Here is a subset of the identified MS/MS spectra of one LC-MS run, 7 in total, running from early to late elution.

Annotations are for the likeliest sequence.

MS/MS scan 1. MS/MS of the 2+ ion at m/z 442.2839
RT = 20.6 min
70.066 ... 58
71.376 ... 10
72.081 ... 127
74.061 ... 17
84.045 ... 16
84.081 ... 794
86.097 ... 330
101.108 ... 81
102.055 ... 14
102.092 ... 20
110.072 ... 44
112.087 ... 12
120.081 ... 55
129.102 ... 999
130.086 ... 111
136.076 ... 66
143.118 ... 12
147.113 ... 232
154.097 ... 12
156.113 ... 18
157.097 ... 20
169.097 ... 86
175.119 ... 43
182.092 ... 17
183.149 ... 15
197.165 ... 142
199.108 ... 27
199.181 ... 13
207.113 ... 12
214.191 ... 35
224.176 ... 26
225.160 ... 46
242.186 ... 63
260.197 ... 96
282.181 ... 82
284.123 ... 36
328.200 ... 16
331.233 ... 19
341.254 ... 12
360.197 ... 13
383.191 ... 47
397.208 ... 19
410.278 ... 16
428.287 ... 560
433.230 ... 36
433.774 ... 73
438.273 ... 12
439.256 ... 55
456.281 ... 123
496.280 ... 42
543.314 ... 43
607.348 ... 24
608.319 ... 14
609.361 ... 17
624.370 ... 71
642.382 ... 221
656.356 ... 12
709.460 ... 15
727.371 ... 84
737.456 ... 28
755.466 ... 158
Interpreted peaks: 147.113: y1, 260.197: y2, 331.233: y3, 428.287: y4, 543.314: y5, 642.382: y6, 755.466: y7, 242.186: b2, 341.254: b3, 456.281: b4, 624.370: b6, 737.456: b7, 129.102: y1-H2O, 130.086: y1-NH3, 410.278: y4-H2O, 224.176: b2-H2O, 225.160: b2-NH3, 438.273: b4-H2O, 439.256: b4-NH3, 607.348: b6-NH3, 101.108: a1, 214.191: a2, 709.460: a7, 433.774: precursor-NH3^2, 169.097: internal-PA, 282.181: internal-PAI, 284.123: internal-DPA, 383.191: internal-VDPA, 397.208: internal-DPAI, 70.066: immonium P, 72.081: immonium V, 84.081: immonium K-NH3, 86.097: immonium L/I
Rank 1: KIVDPAIK - 99%
Mods: none; Bond coverage: 7 of 7

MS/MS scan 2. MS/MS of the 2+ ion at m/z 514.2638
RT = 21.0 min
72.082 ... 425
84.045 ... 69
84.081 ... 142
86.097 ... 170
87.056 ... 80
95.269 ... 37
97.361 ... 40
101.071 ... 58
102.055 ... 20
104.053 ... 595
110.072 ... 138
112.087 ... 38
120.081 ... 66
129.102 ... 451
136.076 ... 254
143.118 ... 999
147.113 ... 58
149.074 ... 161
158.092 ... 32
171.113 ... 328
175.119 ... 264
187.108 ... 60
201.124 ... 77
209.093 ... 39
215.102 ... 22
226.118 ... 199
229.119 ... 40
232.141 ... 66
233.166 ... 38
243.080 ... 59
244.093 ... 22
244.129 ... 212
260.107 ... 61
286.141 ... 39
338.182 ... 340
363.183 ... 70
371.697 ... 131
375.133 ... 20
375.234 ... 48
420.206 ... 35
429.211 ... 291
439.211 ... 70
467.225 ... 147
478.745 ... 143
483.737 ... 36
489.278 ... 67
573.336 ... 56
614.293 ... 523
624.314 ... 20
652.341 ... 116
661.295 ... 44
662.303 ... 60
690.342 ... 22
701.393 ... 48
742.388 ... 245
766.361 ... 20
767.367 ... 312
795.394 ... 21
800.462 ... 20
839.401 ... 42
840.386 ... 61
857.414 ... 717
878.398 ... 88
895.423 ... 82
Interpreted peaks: 175.119: y1, 338.182: y2, 467.225: y3, 614.293: y4, 742.388: y5, 371.697: y5^2, 857.414: y6, 429.211: y6^2, 478.745: y7^2, 171.113: b2, 286.141: b3, 690.342: b6, 158.092: y1-NH3, 363.183: y5-NH3^2, 839.401: y6-H2O, 840.386: y6-NH3, 420.206: y6-H2O^2, 143.118: a2, 187.108: internal-VD-CO, 215.102: internal-VD, 244.129: internal-DK, 72.082: immonium V, 84.045: immonium E-H2O, 84.081: immonium K-NH3, 102.055: immonium E, 112.087: immonium R-NH3, 120.081: immonium F, 136.076: immonium Y
Rank 1: AVDKFEYR - 99%
Mods: none; Bond coverage: 7 of 7
Looks chimeric with: MQDYNSIR, charge 2, m/z 513.74; its peaks: 260.107: b2, 375.133: b3, 375.234: y3, 489.278: y4, 652.341: y5, 767.367: y6, 895.423: y7

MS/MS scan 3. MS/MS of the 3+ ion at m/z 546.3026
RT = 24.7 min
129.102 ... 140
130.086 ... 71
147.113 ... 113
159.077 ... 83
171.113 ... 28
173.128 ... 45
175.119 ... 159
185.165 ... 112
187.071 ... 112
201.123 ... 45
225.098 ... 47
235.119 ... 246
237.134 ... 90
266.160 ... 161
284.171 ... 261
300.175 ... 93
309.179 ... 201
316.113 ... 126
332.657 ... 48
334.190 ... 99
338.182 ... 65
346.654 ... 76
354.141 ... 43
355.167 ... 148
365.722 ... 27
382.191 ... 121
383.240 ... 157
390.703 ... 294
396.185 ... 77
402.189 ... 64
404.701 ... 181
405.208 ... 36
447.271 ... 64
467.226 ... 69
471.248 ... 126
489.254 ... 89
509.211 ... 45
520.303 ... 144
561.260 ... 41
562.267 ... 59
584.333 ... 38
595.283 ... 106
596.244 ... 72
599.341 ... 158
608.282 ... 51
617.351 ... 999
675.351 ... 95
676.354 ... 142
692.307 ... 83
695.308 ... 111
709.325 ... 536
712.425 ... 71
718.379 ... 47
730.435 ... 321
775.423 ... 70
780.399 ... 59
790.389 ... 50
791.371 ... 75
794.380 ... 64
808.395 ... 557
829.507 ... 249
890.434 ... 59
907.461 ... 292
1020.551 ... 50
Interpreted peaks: 147.113: y1, 284.171: y2, 383.240: y3, 520.303: y4, 617.351: y5, 309.179: y5^2, 730.435: y6, 365.722: y6^2, 829.507: y7, 201.123: b2, 338.182: b3, 467.226: b4, 595.283: b5, 709.325: b6, 355.167: b6^2, 808.395: b7, 404.701: b7^2, 907.461: b8, 1020.551: b9, 129.102: y1-H2O, 130.086: y1-NH3, 266.160: y2-H2O, 346.654: b6-NH3^2, 790.389: b7-H2O, 791.371: b7-NH3, 396.185: b7-NH3^2, 890.434: b8-NH3, 173.128: a2, 780.399: a7, 225.098: internal-SH, 235.119: internal-PH, 237.134: internal-HV, 354.141: internal-SHE, 447.271: internal-VLPH, 471.248: internal-PHVH, 509.211: internal-HEQN
Rank 1: ISHEQNVVLPHVHK - 99%
Mods: none; Bond coverage: 12 of 13

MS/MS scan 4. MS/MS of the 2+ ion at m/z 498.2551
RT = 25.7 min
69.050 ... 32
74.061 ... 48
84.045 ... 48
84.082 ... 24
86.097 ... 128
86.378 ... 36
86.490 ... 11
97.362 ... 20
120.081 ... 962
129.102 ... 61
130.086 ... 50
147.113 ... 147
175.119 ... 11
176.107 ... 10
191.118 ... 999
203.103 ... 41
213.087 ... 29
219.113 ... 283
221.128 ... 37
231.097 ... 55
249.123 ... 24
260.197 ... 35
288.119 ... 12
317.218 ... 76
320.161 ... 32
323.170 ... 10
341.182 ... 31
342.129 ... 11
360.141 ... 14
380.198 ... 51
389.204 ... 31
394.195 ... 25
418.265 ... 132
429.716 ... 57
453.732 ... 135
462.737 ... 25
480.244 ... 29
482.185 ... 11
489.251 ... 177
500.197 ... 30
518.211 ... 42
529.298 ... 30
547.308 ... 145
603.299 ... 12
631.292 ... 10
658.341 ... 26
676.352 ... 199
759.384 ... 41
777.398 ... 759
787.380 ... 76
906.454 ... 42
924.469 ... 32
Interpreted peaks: 147.113: y1, 260.197: y2, 317.218: y3, 418.265: y4, 547.308: y5, 676.352: y6, 777.398: y7, 389.204: y7^2, 924.469: y8, 462.737: y8^2, 219.113: b2, 320.161: b3, 129.102: y1-H2O, 130.086: y1-NH3, 529.298: y5-H2O, 658.341: y6-H2O, 759.384: y7-H2O, 380.198: y7-H2O^2, 906.454: y8-H2O, 453.732: y8-H2O^2, 191.118: a2, 489.251: precursor-H2O^2, 203.103: internal-TE-CO, 213.087: internal-TE-H2O, 221.128: internal-FT-CO, 231.097: internal-TE, 249.123: internal-FT, 288.119: internal-ETG, 342.129: internal-TEE-H2O, 360.141: internal-TEE, 74.061: immonium T, 84.045: immonium E-H2O, 84.082: immonium K-NH3, 86.097: immonium L/I, 120.081: immonium F
Rank 1: AFTEETGIK - 99%
Mods: none; Bond coverage: 8 of 8

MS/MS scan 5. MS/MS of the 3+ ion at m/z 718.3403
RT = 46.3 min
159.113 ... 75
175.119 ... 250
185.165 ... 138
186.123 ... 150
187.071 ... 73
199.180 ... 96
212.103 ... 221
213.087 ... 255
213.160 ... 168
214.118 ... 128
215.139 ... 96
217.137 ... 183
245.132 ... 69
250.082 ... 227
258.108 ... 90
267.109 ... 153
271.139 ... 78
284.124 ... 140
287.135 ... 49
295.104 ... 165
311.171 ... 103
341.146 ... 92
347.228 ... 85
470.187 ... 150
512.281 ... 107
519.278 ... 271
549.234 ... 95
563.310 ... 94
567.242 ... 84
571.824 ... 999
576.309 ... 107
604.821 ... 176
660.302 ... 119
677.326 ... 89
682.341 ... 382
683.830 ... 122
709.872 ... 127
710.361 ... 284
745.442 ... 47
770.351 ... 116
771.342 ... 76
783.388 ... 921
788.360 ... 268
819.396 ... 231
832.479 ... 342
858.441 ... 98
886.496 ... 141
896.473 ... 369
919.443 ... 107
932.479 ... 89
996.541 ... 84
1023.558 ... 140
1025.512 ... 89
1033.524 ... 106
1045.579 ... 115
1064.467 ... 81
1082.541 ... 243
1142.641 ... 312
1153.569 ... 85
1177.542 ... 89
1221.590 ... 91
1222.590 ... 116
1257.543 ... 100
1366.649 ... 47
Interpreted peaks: 347.228: y3, 519.278: y5, 682.341: y6, 783.388: y7, 896.473: y8, 1025.512: y9, 1082.541: y10, 1153.569: y11, 245.132: b2, 660.302: b6, 788.360: b7, 1257.543: b12, 770.351: b7-H2O, 771.342: b7-NH3, 217.137: a2, 258.108: internal-AGE, 284.124: internal-PDA, 287.135: internal-TGQ, 341.146: internal-QPD, 470.187: internal-EQPD
Rank 1: MLTGQEQPDAGEITYGDTVK - 99%
Mods: none; Bond coverage: 11 of 19

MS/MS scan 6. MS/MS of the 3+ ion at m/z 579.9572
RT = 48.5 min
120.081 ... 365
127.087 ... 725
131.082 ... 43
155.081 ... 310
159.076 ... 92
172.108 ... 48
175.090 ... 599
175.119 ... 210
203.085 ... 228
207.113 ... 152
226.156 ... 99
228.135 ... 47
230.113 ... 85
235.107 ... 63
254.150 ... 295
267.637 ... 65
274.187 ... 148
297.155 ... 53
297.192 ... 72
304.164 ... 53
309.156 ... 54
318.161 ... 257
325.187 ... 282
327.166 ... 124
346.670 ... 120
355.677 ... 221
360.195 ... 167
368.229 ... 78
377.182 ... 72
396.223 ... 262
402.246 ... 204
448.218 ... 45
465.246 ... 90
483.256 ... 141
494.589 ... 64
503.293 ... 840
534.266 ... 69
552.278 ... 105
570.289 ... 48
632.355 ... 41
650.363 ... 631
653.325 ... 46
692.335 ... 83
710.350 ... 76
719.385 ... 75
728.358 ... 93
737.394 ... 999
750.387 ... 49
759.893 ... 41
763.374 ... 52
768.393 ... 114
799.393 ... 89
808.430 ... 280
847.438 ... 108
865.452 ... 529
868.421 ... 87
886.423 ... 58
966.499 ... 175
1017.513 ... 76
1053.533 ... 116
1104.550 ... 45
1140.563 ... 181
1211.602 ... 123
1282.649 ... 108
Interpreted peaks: 175.119: y1, 274.187: y2, 402.246: y3, 503.293: y4, 650.363: y5, 737.394: y6, 808.430: y7, 865.452: y8, 966.499: y9, 1053.533: y10, 1140.563: y11, 1211.602: y12, 1282.649: y13, 768.393: y16^2, 203.085: b2, 632.355: y5-H2O, 719.385: y6-H2O, 360.195: y6-H2O^2, 847.438: y8-H2O, 175.090: a2, 127.087: internal-PG-CO, 131.082: internal-AS-CO, 155.081: internal-PG, 159.076: internal-AS, 207.113: internal-SF-CO, 228.135: internal-QV, 230.113: internal-TQ, 235.107: internal-SF, 254.150: internal-PGV, 325.187: internal-PGVA, 377.182: internal-FTQ, 396.223: internal-PGVAA, 483.256: internal-PGVAAS, 120.081: immonium F
Rank 1: AMPGVAASSTGASFTQVR - 99%
Mods: none; Bond coverage: 14 of 17

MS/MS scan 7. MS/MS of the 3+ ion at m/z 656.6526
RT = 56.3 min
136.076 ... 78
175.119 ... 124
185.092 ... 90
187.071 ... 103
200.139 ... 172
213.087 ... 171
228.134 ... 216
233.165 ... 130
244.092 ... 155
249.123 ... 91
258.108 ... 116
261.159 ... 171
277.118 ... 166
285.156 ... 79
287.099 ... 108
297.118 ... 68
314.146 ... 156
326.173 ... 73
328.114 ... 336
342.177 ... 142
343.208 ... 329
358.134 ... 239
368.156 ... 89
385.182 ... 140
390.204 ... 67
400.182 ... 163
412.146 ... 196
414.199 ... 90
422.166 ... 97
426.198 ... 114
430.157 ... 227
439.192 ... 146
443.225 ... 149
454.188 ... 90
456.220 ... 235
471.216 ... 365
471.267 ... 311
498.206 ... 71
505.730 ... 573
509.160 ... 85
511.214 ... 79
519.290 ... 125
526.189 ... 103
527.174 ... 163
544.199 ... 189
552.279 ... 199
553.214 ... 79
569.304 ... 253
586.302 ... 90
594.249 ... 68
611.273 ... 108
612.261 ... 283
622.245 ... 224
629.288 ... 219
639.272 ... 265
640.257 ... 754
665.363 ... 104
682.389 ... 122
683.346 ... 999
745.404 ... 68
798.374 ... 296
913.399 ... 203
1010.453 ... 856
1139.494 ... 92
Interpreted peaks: 175.119: y1, 343.208: y3, 471.267: y4, 683.346: y6, 342.177: y6^2, 798.374: y7, 913.399: y8, 1010.453: y9, 505.730: y9^2, 1139.494: y10, 314.146: b3, 385.182: b4, 456.220: b5, 569.304: b6, 682.389: b7, 297.118: b3-NH3, 368.156: b4-NH3, 439.192: b5-NH3, 552.279: b6-NH3, 665.363: b7-NH3, 185.092: internal-PD-CO, 213.087: internal-PD, 233.165: internal-IF-CO, 244.092: internal-DQ, 249.123: internal-FE-CO, 261.159: internal-IF, 277.118: internal-FE, 328.114: internal-PDD, 390.204: internal-IFE
Rank 1: ANQAAIIFEPDDPDQPAR - 98%
Mods: none; Bond coverage: 13 of 17

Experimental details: Organism(s): Paracoccus denitrificans SD1. The sample: material: cells. The peptides result from digestion with trypsin. Instrument = Orbitrap Exploris 480; fragmentation = HCD.